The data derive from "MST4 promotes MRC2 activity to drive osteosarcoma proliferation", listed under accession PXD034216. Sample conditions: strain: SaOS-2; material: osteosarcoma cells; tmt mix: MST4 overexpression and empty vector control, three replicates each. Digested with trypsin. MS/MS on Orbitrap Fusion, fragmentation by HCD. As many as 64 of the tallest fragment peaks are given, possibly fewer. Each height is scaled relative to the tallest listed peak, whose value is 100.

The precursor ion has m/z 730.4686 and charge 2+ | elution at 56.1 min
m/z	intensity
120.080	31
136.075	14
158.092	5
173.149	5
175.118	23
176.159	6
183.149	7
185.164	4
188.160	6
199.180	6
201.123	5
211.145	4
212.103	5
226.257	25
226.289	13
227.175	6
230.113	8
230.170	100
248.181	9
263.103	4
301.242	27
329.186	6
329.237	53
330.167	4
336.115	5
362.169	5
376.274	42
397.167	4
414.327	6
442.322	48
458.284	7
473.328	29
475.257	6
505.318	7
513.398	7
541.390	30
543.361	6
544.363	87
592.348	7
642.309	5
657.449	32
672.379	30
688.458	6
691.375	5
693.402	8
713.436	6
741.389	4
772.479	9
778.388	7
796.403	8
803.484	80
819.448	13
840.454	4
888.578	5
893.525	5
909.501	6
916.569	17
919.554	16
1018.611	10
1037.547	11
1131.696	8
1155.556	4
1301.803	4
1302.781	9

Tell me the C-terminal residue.
Lysine (K)

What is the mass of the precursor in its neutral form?
Computed: 1458.923 Da. Method: (m/z − 1.00728) × 2.

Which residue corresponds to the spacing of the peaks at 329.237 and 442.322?
Subtraction gives 113.085, which matches the residue mass of leucine or isoleucine (L/I) (113.084).

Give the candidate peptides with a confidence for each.
(tmt)-VLVFDIPAK(tmt) [0.99]

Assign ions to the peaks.
immonium F 120.080
internal-IP-CO 183.149
internal-IP 211.145
intact tag 230.170
internal-FD 263.103
a1 301.242
b1 329.237
internal-VFD 362.169
y1 376.274
a2 414.327
b2 442.322
internal-LVFD 475.257
a3 513.398
b3 541.390
y3 544.363
y4 657.449
b4 688.458
y5 772.479
b5 803.484
a6 888.578
b6 916.569
y7 1018.611
y8 1131.696

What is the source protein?
WD repeat-containing protein 54 (WDR54, Q9H977), residues 142 to 150.

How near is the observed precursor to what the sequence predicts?
From the calculated m/z, 730.4681, an error of +0.7 ppm follows.

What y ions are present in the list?
y1, y3, y4, y5, y7 and y8.

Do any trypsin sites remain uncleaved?
No, none.